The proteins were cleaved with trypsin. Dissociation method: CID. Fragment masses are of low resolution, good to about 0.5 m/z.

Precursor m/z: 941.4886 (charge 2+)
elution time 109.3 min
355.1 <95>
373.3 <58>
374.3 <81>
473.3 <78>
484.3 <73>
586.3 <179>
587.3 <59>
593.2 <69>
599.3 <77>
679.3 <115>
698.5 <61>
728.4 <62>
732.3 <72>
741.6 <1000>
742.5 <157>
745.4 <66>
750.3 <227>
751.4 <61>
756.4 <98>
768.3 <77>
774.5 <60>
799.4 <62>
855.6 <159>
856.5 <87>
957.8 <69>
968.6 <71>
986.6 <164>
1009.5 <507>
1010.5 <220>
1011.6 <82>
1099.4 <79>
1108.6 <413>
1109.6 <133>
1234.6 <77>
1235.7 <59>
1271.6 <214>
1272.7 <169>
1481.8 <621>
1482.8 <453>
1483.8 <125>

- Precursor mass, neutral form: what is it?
  With 1.00728 as the proton mass, (m/z − 1.00728) × 2 = 1880.963 Da.

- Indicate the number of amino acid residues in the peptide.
  Number of residues: 17.

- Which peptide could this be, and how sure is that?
  #1 ETGIPLYVLPAEDEHAK, very likely

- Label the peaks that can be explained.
  355.1 -> y3 | 373.3 -> a4 | 484.3 -> y4 | 593.2 -> b6-H2O | 599.3 -> y5 | 728.4 -> y6 | 741.6 -> y13(2+) | 756.4 -> b7-H2O | 774.5 -> b7 | 799.4 -> y7 | 855.6 -> b8-H2O | 856.5 -> b8-H2O iso1 | 968.6 -> b9-H2O | 986.6 -> b9 | 1009.5 -> y9 | 1010.5 -> y9 iso1 | 1108.6 -> y10 | 1109.6 -> y10 iso1 | 1271.6 -> y11 | 1272.7 -> y11 iso1 | 1481.8 -> y13 | 1482.8 -> y13 iso1

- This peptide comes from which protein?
  Uncharacterized protein (Bd0991, Q6MP73, Bdellovibrio bacteriovorus), residues 144 to 160.

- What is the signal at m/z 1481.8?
  Ion y13 is the peak at m/z 1481.8: the last 13 residues (PLYVLPAEDEHAK), charge 1+.

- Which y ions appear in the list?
  y3, y4, y5, y6, y7, y9, y10, y11 and y13.

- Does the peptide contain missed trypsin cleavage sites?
  There are none.